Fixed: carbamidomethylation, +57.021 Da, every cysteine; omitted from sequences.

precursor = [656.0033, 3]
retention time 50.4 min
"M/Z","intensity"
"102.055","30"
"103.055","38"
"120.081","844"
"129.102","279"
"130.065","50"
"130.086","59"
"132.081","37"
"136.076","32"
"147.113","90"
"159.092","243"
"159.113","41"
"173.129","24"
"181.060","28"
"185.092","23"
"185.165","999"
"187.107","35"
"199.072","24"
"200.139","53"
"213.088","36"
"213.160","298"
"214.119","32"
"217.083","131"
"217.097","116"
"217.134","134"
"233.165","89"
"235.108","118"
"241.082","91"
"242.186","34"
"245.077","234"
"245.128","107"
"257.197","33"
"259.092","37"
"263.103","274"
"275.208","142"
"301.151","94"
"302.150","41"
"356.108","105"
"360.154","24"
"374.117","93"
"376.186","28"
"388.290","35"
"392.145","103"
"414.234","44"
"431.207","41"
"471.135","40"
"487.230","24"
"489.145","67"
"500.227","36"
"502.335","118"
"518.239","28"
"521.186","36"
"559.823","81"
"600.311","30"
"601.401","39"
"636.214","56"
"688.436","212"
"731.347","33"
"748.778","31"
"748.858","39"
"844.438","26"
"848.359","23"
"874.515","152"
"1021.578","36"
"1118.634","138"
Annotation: y1 +K (147.11), y2 +K (275.21), y3 +I (388.29), y4 +N (502.34), y5 +V (601.40), y6 +S (688.44), y7 +W (874.52), y8 +F (1021.58), y9 +P (1118.63), y9++ (559.82), b2 +VL (213.16), b7 (848.36), y1-H2O (129.10), y1-NH3 (130.09), y2-H2O (257.20), a2 (185.17), internal SV-CO (159.11), internal DP-CO (185.09), internal SV (187.11), internal DP (213.09), internal VN (214.12), internal DE-CO (217.08), internal PF-CO (217.13), internal FD-CO (235.11), internal EE-H2O (241.08), internal IK (242.19), internal DE (245.08), internal PF (245.13), internal EE (259.09), internal FD (263.10), internal SVN (301.15), internal DEE-H2O (356.11), internal DPF (360.15), internal DEE (374.12), internal LFD (376.19), internal FDE (392.15), internal SVNI (414.23), internal PFW (431.21), internal WSVN (487.23), internal DEED (489.15), internal PFWS (518.24), internal FDEE (521.19), internal PFWSVN (731.35), imm(E) (102.06), imm(F) (120.08), imm(W) (159.09)
Putative peptide: VLFDEEDPFWSVNIKK, very strong
Modified residues: none | Explained intensity: 88% | Backbone bonds with an ion: 10 of 15 | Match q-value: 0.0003 | Neutral mass: 1964.988 Da | Order taken from the database: V1-L2, F3-D7

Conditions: Source organism: Macrostomum lignano. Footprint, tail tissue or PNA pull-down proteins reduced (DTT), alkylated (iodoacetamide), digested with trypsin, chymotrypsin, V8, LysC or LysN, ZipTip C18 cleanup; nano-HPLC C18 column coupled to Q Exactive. Conditions of this sample: strain: DV1. Enzyme used for proteolysis: trypsin. Instrument and fragmentation method: Q Exactive, HCD.